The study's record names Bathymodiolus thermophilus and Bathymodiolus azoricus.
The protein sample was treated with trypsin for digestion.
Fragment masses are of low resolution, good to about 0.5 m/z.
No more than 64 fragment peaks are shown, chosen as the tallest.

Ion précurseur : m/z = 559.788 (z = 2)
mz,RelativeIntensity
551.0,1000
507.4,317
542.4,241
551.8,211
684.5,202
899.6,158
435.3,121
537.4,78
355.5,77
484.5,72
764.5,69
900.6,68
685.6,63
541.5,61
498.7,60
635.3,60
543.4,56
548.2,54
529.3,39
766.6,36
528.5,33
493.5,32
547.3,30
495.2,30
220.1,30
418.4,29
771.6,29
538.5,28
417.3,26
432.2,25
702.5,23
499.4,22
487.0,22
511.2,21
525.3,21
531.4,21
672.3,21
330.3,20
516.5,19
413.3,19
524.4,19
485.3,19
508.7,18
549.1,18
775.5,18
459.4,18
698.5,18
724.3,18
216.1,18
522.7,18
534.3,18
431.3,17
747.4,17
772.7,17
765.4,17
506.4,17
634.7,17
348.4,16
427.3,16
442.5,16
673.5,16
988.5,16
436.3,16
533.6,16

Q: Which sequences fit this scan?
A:
  KLIEAESQNS, secure, 99%

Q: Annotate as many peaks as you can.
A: 220.1 (y2+), 330.3 (y3-H2O+), 355.5 (b3+), 417.3 (y4-H2O+), 435.3 (y4+), 436.3 (y4+ isotope), 484.5 (b4+), 485.3 (b4+ isotope), 507.4 (b9++), 537.4 (b5-H2O+), 547.3 (y5-NH3+), 551.0 (prec-H2O++), 635.3 (y6+), 684.5 (b6+), 685.6 (b6+ isotope), 764.5 (y7+), 765.4 (y7+ isotope), 771.6 (b7+), 772.7 (b7+ isotope), 899.6 (b8+), 900.6 (b8+ isotope)